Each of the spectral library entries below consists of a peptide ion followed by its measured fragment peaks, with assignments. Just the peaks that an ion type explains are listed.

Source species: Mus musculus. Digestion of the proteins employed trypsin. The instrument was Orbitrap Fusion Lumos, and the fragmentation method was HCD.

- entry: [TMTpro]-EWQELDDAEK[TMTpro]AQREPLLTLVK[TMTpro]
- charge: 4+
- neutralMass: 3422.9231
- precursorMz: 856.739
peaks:
305.214, int 24 intact tag; 434.257, int 46 b1; 451.320, int 100 y1; 550.390, int 84 y2; 620.339, int 14 b2; 663.473, int 25 y3;
735.460, int 46 y14^3; 748.396, int 24 b3; 764.521, int 38 y4; 773.804, int 26 y15^3; 779.739, int 16 b14^3; 786.493, int 12 y11^2;
849.782, int 24 b16^3; 852.490, int 18 precursor-NH3^4; 852.736, int 11 precursor-NH3^4 iso1; 877.442, int 34 b4; 877.600, int 13 y5; 887.483, int 27 b17^3;
921.160, int 28 b18^3; 958.854, int 17 b19^3; 1002.648, int 14 y12^2; 1026.525, int 9 b12^2; 1087.741, int 16 y7; 1102.686, int 11 y14^2;
1105.548, int 30 b6; 1220.578, int 28 b7
$$$$
Assignment confidence: 0.99

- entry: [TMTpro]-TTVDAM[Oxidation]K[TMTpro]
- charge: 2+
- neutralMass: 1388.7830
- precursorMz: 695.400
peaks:
305.214, int 14 intact tag; 378.269, int 5 a1; 406.262, int 14 b1; 451.320, int 21 y1; 507.310, int 14 b2; 534.356, int 14 y2-CH4SO;
578.384, int 10 a3; 598.354, int 5 y2; 605.395, int 22 y3-CH4SO; 606.380, int 11 b3; 663.400, int 100 precursor-CH4SO^2; 669.393, int 9 y3;
693.413, int 6 a4; 720.422, int 20 y4-CH4SO; 721.406, int 45 b4; 784.416, int 5 y4; 792.443, int 19 b5; 875.480, int 7 b6-CH4SO;
920.541, int 10 y6-CH4SO
$$$$
Assignment confidence: 0.99

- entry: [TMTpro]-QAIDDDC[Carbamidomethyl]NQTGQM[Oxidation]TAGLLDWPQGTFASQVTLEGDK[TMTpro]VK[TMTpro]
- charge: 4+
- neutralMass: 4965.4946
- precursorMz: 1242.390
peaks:
159.092, int 22 Imm-W; 226.119, int 50 int(PQ); 283.140, int 26 int(PQG); 342.201, int 16 int(LLD); 384.188, int 17 int(PQGT); 433.274, int 55 b1;
451.320, int 100 y1; 476.316, int 16 a2; 491.848, int 38 y3^2; 504.312, int 85 b2; 550.390, int 16 y2; 577.874, int 31 y5^2;
589.399, int 16 a3; 617.395, int 76 b3; 732.420, int 60 b4; 749.463, int 32 y8^2; 847.452, int 56 b5; 906.538, int 27 y11^2;
942.063, int 30 y12^2; 962.475, int 79 b6; 982.692, int 50 y3; 1066.121, int 18 y14^2; 1094.627, int 28 y15^2; 1122.507, int 24 b7;
1154.743, int 48 y5; 1198.678, int 23 y17-NH3^2; 1207.186, int 63 y17^2; 1236.553, int 55 b8; 1283.786, int 49 y6; 1300.222, int 17 y18^2;
1364.603, int 37 b9; 1396.870, int 22 y7; 1465.665, int 28 b10; 1497.906, int 45 y8; 1522.666, int 18 b11
$$$$
Assignment confidence: 0.90

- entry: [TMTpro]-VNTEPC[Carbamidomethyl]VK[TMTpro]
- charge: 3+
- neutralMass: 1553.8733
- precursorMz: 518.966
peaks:
102.055, int 18 Imm-E; 230.096, int 24 int(PC[Carbamidomethyl]-CO); 258.091, int 37 int(PC[Carbamidomethyl]); 305.215, int 17 intact tag; 355.714, int 7 y3^2; 357.159, int 5 int(PC[Carbamidomethyl]V);
376.288, int 10 a1; 404.240, int 36 y4^2; 404.283, int 47 b1; 451.320, int 100 y1; 550.389, int 65 y2; 591.380, int 10 a3;
601.364, int 22 b3-H2O; 619.374, int 40 b3; 710.420, int 36 y3; 720.422, int 18 a4; 730.406, int 8 b4-H2O; 748.417, int 60 b4;
807.473, int 43 y4
$$$$
Assignment confidence: 0.99

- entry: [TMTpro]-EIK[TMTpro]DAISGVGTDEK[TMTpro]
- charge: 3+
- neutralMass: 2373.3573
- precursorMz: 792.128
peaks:
305.214, int 57 intact tag; 434.257, int 48 b1; 451.320, int 85 y1; 490.323, int 11 b3^2; 547.340, int 35 b2; 547.839, int 100 b4^2;
562.349, int 12 y2-H2O; 580.363, int 72 y2; 583.357, int 92 b5^2; 639.900, int 71 b6^2; 674.408, int 16 b7-H2O^2; 683.415, int 39 b7^2;
695.388, int 29 y3; 702.918, int 29 b8-H2O^2; 711.926, int 78 b8^2; 761.461, int 28 b9^2; 786.117, int 14 precursor-H2O^3; 789.974, int 11 b10^2;
796.432, int 14 y4; 853.458, int 89 y5; 898.001, int 15 b12^2; 914.514, int 13 y12^2; 934.525, int 13 y6-H2O; 952.523, int 22 y6;
1009.547, int 34 y7; 1078.562, int 13 y8-H2O; 1094.673, int 25 b4; 1096.580, int 66 y8; 1165.697, int 18 b5; 1209.660, int 16 y9;
1278.781, int 15 b6; 1280.704, int 29 y10
$$$$
Assignment confidence: 0.99